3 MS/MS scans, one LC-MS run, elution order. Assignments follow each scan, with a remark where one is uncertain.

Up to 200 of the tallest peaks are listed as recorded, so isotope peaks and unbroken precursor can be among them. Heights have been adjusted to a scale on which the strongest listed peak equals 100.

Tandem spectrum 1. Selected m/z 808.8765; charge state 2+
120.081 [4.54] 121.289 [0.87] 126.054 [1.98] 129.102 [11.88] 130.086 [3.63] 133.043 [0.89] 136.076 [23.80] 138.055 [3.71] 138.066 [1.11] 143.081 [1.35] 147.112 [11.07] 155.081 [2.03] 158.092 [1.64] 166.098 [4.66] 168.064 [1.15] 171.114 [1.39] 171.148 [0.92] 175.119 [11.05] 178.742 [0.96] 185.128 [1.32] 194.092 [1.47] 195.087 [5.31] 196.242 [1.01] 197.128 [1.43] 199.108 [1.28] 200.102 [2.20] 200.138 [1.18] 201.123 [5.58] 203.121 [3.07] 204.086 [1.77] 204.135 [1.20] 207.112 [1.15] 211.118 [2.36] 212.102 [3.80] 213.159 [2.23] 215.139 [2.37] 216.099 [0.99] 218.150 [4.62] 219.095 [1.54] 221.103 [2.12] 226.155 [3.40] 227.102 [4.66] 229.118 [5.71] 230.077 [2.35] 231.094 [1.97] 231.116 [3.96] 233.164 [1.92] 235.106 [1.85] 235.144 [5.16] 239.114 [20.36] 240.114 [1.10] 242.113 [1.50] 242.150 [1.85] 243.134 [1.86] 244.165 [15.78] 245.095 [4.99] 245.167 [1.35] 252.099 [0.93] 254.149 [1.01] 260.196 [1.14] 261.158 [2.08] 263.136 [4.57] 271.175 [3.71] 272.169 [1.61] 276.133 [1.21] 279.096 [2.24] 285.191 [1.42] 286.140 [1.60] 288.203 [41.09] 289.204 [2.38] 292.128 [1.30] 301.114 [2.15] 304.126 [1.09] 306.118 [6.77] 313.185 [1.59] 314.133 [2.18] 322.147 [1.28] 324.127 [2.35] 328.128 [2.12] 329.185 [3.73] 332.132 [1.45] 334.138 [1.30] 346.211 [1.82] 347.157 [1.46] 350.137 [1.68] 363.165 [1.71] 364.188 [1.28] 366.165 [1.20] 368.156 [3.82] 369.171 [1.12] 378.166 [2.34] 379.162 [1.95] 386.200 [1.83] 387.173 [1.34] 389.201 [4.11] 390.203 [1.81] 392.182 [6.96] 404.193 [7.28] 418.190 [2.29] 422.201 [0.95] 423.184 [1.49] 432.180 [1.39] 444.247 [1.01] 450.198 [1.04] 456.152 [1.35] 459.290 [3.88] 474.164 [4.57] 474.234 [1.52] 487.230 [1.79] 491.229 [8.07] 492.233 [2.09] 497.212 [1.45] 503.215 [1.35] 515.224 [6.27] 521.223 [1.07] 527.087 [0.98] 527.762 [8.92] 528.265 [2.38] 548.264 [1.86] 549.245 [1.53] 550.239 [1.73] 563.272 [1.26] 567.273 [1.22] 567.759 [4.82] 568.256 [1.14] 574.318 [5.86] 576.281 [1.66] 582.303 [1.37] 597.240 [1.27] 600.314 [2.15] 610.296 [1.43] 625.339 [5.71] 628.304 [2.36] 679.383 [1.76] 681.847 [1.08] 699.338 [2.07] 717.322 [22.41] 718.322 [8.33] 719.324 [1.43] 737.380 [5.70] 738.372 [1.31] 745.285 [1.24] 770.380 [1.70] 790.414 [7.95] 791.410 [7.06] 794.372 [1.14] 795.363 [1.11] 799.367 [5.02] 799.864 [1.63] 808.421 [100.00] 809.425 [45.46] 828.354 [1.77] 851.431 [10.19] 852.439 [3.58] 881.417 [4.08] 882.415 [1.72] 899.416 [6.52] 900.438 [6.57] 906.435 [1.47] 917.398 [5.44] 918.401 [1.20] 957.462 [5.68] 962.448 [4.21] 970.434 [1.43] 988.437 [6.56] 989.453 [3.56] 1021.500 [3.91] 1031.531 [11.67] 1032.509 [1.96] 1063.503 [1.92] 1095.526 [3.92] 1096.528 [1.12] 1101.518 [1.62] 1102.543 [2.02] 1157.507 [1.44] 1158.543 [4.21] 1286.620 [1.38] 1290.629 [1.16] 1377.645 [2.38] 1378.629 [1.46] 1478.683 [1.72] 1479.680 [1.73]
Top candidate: HTEFIAAEPESC(cam)PK as its M+1 isotope - 0.99
Interpreted peaks: [(120.081, "imm F"), (129.102, "y1-H2O"), (130.086, "y1-NH3"), (133.043, "imm C(cam)"), (147.112, "y1"), (211.118, "a2"), (221.103, "b2-H2O"), (226.155, "y2-H2O"), (239.114, "b2"), (244.165, "y2"), (245.167, "y2 isotope"), (314.133, "int PES"), (368.156, "b3"), (378.166, "int TEF"), (387.173, "y3-NH3"), (390.203, "int EFI"), (404.193, "y3"), (450.198, "y8-H2O²⁺"), (474.164, "int PESC(cam)"), (487.230, "a4"), (491.229, "y4"), (492.233, "y4 isotope"), (497.212, "b4-H2O"), (515.224, "b4"), (563.272, "b10²⁺"), (600.314, "a5"), (610.296, "b5-H2O"), (628.304, "b5"), (699.338, "b6"), (717.322, "y6"), (718.322, "y6 isotope"), (719.324, "y6 2nd isotope"), (770.380, "b7"), (799.367, "precursor-H2O²⁺"), (799.864, "precursor-H2O²⁺ isotope"), (828.354, "y7-H2O"), (881.417, "b8-H2O"), (882.415, "b8-H2O isotope"), (899.416, "b8"), (917.398, "y8"), (918.401, "y8 isotope"), (970.434, "y9-H2O"), (988.437, "y9"), (1101.518, "y10"), (1377.645, "y12"), (1478.683, "y13"), (1479.680, "y13 isotope")]

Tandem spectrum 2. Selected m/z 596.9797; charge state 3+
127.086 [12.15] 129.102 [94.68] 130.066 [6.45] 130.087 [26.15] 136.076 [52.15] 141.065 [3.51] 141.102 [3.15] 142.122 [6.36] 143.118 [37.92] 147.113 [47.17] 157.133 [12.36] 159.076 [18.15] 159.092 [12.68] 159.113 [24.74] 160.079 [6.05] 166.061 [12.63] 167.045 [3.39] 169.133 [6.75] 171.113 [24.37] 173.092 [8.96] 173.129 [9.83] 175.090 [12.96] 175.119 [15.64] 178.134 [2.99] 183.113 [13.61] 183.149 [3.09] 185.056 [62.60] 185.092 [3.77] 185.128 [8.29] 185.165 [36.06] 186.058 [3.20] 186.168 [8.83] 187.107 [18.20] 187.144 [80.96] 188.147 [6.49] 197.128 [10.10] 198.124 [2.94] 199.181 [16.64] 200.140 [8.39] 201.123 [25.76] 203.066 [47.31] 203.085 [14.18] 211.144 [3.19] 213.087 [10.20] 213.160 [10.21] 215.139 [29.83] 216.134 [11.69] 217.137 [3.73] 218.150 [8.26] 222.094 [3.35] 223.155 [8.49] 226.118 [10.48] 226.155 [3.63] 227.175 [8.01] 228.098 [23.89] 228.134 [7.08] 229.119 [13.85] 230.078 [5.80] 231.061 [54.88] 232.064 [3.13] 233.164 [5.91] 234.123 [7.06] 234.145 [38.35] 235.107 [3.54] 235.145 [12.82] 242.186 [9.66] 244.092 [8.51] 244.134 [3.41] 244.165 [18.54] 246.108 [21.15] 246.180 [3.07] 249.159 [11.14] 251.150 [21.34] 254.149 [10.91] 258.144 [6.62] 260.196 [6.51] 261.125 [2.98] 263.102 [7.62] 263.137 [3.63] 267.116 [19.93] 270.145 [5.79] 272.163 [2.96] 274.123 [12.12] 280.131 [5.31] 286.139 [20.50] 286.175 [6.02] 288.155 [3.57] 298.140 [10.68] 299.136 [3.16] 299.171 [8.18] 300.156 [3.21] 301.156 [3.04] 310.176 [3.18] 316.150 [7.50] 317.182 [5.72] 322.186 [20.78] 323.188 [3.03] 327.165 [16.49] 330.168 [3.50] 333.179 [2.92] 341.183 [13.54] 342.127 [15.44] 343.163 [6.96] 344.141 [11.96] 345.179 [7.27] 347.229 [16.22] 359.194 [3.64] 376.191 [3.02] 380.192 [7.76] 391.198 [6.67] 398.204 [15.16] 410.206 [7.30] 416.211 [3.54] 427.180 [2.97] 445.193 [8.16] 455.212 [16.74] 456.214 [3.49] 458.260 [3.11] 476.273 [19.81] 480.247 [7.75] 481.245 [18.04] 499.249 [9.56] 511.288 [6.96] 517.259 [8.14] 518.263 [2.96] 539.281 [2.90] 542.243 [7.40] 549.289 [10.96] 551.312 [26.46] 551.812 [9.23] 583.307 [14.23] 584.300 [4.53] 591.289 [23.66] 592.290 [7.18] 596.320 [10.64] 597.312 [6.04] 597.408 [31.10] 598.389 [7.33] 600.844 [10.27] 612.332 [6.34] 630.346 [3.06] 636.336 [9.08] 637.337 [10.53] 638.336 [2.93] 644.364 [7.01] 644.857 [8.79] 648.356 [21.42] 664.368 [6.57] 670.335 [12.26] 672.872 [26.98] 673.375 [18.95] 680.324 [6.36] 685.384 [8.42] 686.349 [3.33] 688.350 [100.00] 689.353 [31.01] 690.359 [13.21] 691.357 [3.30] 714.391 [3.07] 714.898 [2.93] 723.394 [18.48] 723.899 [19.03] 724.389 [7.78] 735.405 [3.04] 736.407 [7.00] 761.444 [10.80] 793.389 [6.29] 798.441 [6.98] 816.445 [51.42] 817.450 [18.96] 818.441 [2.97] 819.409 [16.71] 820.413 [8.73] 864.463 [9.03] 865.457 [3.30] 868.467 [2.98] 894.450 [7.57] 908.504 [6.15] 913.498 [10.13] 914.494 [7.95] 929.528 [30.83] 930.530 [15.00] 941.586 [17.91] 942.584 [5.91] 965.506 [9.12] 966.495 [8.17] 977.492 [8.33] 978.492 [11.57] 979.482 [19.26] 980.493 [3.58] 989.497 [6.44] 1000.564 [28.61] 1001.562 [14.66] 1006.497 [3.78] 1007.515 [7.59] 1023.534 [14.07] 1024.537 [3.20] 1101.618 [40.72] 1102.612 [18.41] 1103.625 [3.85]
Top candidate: N(deam)DLTGSVTAIKPDELSK - 0.98
Interpreted peaks: [(129.102, "y1-H2O"), (130.087, "y1-NH3"), (147.113, "y1"), (203.066, "a2"), (216.134, "y2-H2O"), (217.137, "y2-H2O isotope"), (228.098, "int TGS-H2O"), (231.061, "b2"), (232.064, "b2 isotope"), (234.145, "y2"), (246.108, "int TGS"), (254.149, "int LTG-H2O"), (270.145, "int SVT-H2O"), (272.163, "int LTG"), (286.175, "int TAI"), (288.155, "int SVT"), (316.150, "a3"), (330.168, "int DLT"), (341.183, "int KPD"), (342.127, "int PDE"), (344.141, "b3"), (345.179, "int TGSV"), (347.229, "y3"), (359.194, "int LTGS"), (427.180, "b4-H2O"), (445.193, "b4"), (455.212, "int PDEL"), (456.214, "int PDEL isotope"), (458.260, "y4-H2O"), (476.273, "y4"), (542.243, "int PDELS"), (551.312, "y10²⁺"), (551.812, "y10²⁺ isotope"), (600.844, "y11²⁺"), (644.364, "y12²⁺"), (670.335, "y6-H2O"), (672.872, "y13²⁺"), (673.375, "y13²⁺ isotope"), (688.350, "y6"), (689.353, "y6 isotope"), (690.359, "y6 2nd isotope"), (691.357, "y6 3rd isotope"), (714.391, "y14-H2O²⁺"), (714.898, "y14-H2O²⁺ isotope"), (723.394, "y14²⁺"), (723.899, "y14²⁺ isotope"), (798.441, "y7-H2O"), (816.445, "y7"), (817.450, "y7 isotope"), (929.528, "y8"), (930.530, "y8 isotope"), (1000.564, "y9"), (1001.562, "y9 isotope"), (1101.618, "y10"), (1102.612, "y10 isotope"), (1103.625, "y10 2nd isotope")]

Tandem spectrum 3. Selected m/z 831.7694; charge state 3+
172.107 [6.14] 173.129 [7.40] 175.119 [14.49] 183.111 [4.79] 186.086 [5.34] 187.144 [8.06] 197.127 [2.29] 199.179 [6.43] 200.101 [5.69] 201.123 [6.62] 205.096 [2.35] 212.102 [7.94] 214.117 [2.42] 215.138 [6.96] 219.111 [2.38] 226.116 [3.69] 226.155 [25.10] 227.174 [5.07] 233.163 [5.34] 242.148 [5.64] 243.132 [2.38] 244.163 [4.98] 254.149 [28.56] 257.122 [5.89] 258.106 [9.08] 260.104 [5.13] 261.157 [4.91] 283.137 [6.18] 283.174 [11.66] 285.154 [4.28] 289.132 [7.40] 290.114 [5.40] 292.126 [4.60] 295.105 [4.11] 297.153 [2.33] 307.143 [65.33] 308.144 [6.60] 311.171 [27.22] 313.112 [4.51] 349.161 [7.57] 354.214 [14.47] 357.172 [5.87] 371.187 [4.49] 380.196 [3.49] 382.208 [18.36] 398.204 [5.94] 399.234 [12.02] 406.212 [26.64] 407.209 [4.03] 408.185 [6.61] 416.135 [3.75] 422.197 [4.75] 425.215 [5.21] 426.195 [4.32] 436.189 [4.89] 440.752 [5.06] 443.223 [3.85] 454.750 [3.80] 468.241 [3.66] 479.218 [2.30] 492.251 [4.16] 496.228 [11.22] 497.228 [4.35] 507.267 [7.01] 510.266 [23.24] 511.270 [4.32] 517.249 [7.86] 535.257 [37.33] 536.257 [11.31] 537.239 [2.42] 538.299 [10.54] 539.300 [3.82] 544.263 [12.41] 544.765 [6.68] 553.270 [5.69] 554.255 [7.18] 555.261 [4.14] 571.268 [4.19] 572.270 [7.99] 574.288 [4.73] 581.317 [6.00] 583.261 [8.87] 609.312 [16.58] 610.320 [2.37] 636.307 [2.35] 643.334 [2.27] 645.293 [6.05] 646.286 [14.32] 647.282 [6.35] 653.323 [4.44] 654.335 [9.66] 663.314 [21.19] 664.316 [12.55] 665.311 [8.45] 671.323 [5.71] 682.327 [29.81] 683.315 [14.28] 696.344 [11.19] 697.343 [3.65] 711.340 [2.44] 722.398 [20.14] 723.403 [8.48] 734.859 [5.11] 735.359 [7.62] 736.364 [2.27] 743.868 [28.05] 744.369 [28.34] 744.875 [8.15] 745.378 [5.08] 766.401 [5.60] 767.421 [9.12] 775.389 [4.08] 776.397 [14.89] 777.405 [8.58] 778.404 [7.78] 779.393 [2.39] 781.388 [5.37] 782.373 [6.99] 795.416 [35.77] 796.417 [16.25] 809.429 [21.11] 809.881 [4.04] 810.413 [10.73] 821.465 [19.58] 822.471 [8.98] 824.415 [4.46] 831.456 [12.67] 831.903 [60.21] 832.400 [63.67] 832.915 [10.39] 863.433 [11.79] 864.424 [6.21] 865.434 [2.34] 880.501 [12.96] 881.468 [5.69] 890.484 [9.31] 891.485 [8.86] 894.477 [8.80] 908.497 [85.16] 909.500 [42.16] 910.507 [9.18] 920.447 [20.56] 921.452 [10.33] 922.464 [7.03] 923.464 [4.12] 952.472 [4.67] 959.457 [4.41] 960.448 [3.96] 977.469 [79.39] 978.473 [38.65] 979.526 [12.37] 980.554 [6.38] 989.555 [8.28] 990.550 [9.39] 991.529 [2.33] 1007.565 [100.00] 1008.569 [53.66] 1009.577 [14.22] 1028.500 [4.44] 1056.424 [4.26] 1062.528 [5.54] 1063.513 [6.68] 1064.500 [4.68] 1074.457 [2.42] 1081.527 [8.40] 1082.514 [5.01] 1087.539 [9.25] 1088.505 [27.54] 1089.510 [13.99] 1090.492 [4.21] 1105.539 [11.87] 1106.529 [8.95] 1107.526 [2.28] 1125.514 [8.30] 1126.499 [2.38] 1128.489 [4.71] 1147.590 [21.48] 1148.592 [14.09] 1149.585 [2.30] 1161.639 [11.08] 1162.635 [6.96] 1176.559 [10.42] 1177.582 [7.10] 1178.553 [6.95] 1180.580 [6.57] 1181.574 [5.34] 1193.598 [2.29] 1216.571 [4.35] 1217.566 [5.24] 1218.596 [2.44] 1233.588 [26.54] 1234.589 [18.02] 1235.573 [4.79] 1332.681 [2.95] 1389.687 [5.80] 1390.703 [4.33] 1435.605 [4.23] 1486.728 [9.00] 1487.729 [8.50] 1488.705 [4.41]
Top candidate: VAP(ox)NHFLLVPGVGAQGGSLQEVC(cam)K - 0.45; else VAPNH(ox)FLLVPGVGAQGGSLQEVC(cam)K - 0.30
Interpreted peaks for the first candidate: [(172.107, "int AQ-CO"), (173.129, "int SL-CO"), (183.111, "int SL-H2O"), (186.086, "int QG"), (197.127, "int VP"), (199.179, "int LL-CO"), (200.101, "int AQ"), (201.123, "int SL"), (214.117, "int GVG"), (227.174, "int LL"), (233.163, "int FL-CO"), (242.148, "int LQ"), (254.149, "int VPG"), (257.122, "int GAQ"), (258.106, "int QE"), (260.104, "int VC(cam)"), (261.157, "int FL"), (285.154, "int GVGA"), (289.132, "y2-H2O"), (290.114, "y2-NH3"), (307.143, "y2"), (308.144, "y2 isotope"), (311.171, "int PGVG"), (380.196, "b4-H2O"), (382.208, "int PGVGA"), (398.204, "b4"), (406.212, "y3"), (454.750, "b8²⁺"), (507.267, "a5"), (510.266, "int PGVGAQ"), (511.270, "int PGVGAQ isotope"), (517.249, "b5-H2O"), (535.257, "b5"), (536.257, "b5 isotope"), (544.263, "y10-H2O²⁺"), (544.765, "y10-H2O²⁺ isotope"), (553.270, "y10²⁺"), (581.317, "b11²⁺"), (645.293, "y5-H2O"), (646.286, "y5-NH3"), (654.335, "a6"), (663.314, "y5"), (664.316, "y5 isotope"), (665.311, "b6-NH3"), (682.327, "b6"), (734.859, "y15-H2O²⁺"), (735.359, "y15-NH3²⁺"), (743.868, "y15²⁺"), (744.369, "y15²⁺ isotope"), (744.875, "y15²⁺ 2nd isotope"), (745.378, "y15²⁺ 3rd isotope"), (767.421, "a7"), (776.397, "y6"), (777.405, "y6 isotope"), (778.404, "y6 2nd isotope"), (795.416, "b7"), (796.417, "b7 isotope"), (863.433, "y7"), (880.501, "a8"), (890.484, "b8-H2O"), (891.485, "b8-H2O isotope"), (908.497, "b8"), (909.500, "b8 isotope"), (910.507, "b8 2nd isotope"), (920.447, "y8"), (921.452, "y8 isotope"), (959.457, "y9-H2O"), (960.448, "y9-NH3"), (977.469, "y9"), (978.473, "y9 isotope"), (989.555, "b9-H2O"), (990.550, "b9-NH3"), (1007.565, "b9"), (1008.569, "b9 isotope"), (1009.577, "b9 2nd isotope"), (1088.505, "y10-NH3"), (1089.510, "y10-NH3 isotope"), (1105.539, "y10"), (1161.639, "b11"), (1162.635, "b11 isotope"), (1176.559, "y11"), (1216.571, "y12-NH3"), (1217.566, "y12-NH3 isotope"), (1233.588, "y12"), (1234.589, "y12 isotope"), (1389.687, "y14"), (1486.728, "y15"), (1487.729, "y15 isotope")]

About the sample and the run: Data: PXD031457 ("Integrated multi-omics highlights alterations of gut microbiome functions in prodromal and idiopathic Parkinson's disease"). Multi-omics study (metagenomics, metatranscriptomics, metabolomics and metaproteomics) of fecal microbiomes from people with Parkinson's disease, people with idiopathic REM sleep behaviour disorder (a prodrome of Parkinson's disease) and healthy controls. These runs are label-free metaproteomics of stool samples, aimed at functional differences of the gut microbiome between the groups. Experimental condition: organism: human gut metagenome; material: feces. Proteolytic enzyme: trypsin. MS used: Q Exactive HF.